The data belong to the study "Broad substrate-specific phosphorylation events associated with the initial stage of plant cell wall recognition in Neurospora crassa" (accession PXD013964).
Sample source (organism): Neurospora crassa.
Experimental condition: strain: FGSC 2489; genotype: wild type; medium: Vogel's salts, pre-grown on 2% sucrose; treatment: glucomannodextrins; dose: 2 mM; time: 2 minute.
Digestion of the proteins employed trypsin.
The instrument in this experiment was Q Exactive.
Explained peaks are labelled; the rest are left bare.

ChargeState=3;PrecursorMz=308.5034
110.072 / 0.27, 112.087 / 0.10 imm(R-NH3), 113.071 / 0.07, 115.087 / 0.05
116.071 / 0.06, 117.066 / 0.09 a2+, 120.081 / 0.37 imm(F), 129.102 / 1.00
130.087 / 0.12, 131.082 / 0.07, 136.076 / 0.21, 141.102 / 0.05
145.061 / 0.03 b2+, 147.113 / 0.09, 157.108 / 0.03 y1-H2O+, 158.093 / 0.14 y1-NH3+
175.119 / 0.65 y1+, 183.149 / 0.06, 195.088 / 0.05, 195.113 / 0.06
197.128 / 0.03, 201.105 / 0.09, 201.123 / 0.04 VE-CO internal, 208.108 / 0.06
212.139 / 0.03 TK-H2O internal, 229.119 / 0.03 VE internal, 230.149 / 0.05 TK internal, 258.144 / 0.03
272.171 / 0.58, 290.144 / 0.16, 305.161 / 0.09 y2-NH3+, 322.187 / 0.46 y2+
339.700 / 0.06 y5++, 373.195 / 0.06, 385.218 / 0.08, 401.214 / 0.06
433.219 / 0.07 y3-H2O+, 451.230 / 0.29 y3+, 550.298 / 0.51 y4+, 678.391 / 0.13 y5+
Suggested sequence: SGTKVEFR (confident)
Mods: none
Chemical formula: C40H66N12O13
Error: +1.2 ppm
Share of listed intensity explained: 49%
Backbone bonds with an ion: 6 of 7
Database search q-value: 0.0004
Protein's organism: Neurospora crassa
Measured neutral mass: 922.488 Da
Stretches of unproven order: S1-G2